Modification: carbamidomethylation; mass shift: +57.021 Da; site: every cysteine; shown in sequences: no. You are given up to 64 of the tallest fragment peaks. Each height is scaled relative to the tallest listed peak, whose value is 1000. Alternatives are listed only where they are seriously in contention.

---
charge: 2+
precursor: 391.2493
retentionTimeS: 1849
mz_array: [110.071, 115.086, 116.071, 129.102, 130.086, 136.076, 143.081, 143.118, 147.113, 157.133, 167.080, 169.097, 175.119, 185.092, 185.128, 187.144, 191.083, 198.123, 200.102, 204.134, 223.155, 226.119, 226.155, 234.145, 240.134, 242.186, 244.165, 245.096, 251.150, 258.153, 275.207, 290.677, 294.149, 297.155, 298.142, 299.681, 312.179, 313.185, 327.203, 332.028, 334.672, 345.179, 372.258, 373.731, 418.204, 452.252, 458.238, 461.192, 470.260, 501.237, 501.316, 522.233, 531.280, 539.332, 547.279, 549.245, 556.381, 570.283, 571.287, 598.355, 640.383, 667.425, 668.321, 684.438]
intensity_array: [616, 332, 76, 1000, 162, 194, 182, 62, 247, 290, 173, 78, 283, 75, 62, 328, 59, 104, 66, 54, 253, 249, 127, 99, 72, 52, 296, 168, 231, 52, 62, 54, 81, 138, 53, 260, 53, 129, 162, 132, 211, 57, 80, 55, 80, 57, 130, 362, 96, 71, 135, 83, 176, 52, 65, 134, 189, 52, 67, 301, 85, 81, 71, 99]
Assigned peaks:
ion	m/z
y1 +K	147.113
y2 +P	244.165
y3 +K	372.258
y5 +AI	556.381
y6 +Q	684.438
b2 +PQ	226.119
b3 +A	297.155
y1-H2O	129.102
y1-NH3	130.086
y2-H2O	226.155
a2	198.123
Peptide call: PQAIKPK
Assignment confidence: probable
Elemental formula: C36H64N10O9 | Calculated monoisotopic mass: 780.4858 Da | Explained intensity: 27% | Bond coverage: 6 of 6

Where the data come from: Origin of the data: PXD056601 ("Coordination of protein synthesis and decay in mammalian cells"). Source organism: Mus musculus. For digestion, trypsin was used. Acquisition details: instrument Orbitrap Exploris 480, fragmentation HCD.